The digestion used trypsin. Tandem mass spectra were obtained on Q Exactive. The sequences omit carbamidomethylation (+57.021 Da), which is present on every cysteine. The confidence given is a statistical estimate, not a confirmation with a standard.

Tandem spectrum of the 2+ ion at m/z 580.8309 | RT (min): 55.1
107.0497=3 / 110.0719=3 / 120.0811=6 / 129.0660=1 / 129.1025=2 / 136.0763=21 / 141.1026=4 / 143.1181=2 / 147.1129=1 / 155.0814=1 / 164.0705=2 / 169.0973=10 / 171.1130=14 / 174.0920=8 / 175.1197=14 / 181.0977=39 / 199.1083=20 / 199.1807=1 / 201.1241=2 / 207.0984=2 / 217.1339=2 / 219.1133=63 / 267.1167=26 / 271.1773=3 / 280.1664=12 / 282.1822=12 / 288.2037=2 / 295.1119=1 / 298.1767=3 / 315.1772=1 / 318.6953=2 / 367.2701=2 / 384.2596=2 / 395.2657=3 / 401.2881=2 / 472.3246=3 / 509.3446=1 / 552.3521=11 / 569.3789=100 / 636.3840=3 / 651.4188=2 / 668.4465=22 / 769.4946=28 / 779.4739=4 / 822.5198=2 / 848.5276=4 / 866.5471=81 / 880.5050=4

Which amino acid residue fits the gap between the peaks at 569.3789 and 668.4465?
With a residue mass of 99.0684, valine (V) matches the gap of 99.0676.

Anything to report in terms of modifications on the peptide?
No.

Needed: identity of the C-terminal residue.
It is arginine (R).

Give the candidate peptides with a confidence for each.
YMPTVPALIR (high, 99%)

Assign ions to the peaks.
175.1197	y1
288.2037	y2
401.2881	y3
472.3246	y4
569.3789	y5
668.4465	y6
769.4946	y7
866.5471	y8
295.1119	b2
271.1773	y2-NH3
384.2596	y3-NH3
552.3521	y5-NH3
651.4188	y6-NH3
267.1167	a2
141.1026	PA-CO internal
169.0973	PA internal
171.1130	PT-CO internal
181.0977	PT-H2O internal
199.1083	PT internal
201.1241	TV internal
280.1664	PTV-H2O internal
282.1822	PAL internal
298.1767	PTV internal
395.2657	PALI internal
136.0763	imm. Y

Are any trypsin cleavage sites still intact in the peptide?
Missed cleavages: none.

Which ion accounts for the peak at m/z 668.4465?
Peak at m/z 668.4465, assigned y6: the last 6 residues (VPALIR), charge 1+.

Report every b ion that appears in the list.
b2.

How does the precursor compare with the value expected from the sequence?
That is an error of +4.2 ppm, since the calculated m/z is 580.8285.